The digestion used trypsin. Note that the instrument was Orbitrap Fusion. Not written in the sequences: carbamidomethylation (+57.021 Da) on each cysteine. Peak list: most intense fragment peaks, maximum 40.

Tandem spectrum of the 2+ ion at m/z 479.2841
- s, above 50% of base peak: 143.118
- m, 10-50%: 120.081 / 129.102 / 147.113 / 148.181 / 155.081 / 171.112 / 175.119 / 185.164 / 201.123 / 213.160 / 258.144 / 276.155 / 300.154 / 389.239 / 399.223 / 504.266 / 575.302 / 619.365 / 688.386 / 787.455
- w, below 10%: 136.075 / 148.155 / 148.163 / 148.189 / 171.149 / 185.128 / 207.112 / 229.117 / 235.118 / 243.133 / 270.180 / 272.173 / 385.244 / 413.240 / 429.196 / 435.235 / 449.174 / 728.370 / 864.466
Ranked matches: {"AVVLADIEK": 0.99}
Calculated mass: 956.5542 Da
Intensity explained: 75%
Backbone bonds with an ion: 7 of 8
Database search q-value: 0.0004
Neutral mass: 956.554 Da
Order not shown by the fragments: A1-V2
Ion assignments:
| m/z | ion |
|---|---|
| 129.102 | y1-H2O |
| 143.118 | a2 |
| 147.113 | y1 |
| 171.112 | b2 |
| 185.128 | LA internal |
| 185.164 | VL-CO internal |
| 201.123 | DI-CO internal |
| 213.160 | VL internal |
| 229.117 | DI internal |
| 243.133 | IE internal |
| 258.144 | y2-H2O |
| 270.180 | b3 |
| 276.155 | y2 |
| 300.154 | LAD internal |
| 389.239 | y3 |
| 399.223 | VLAD internal |
| 413.240 | LADI internal |
| 429.196 | ADIE internal |
| 504.266 | y4 |
| 575.302 | y5 |
| 688.386 | y6 |
| 787.455 | y7 |